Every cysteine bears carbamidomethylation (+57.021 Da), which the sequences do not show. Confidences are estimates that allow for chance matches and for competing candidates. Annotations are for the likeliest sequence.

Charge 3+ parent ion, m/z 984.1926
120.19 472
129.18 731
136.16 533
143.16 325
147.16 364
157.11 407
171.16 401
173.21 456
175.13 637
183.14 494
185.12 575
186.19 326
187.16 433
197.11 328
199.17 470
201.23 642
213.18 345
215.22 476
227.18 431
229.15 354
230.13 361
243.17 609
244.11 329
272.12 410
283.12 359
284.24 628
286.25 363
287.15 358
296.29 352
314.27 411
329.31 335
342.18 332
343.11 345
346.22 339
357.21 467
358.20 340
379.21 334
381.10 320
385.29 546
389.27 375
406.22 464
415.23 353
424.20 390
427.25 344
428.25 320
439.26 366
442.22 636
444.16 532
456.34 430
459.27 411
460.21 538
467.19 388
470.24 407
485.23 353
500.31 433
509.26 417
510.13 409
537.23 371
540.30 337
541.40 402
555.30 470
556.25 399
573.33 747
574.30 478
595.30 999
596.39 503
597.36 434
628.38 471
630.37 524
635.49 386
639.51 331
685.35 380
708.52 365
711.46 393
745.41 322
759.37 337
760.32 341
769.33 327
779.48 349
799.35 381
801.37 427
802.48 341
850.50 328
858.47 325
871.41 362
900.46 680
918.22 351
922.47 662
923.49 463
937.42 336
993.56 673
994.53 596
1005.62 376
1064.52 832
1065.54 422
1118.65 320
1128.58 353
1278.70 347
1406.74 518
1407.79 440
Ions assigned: 147.16: y1; 284.24: y2; 385.29: y3; 595.30: y5; 596.39: y5 iso1; 760.32: y16^2; 801.37: b15^2; 922.47: y9; 923.49: y9 iso1; 993.56: y10; 1064.52: y11; 1065.54: y11 iso1; 1278.70: y13; 1406.74: y15; 1407.79: y15 iso1
Peptide matches:
1. QCSTLINTVELATLGATLAAGGVNPLTHK (probable, 90%)
Share of listed intensity explained: 19%; Protein: Glutaminase 1 (glsA1, Q8XD23); Position in protein: 195-223; Order taken from the database: Q1-T13, T17-L18, G21-N24, P25-L26

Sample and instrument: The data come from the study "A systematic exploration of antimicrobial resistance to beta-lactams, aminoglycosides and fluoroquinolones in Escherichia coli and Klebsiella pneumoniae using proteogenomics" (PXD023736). The biological source of the sample is Escherichia coli. Sample conditions: material: cell pellet; medium: Mueller-Hinton II broth; time: overnight culture. The proteins had been digested by trypsin. MS2 spectra: HCD, acquired on Orbitrap Fusion Lumos. Fragment masses are of low resolution, good to about 0.5 m/z.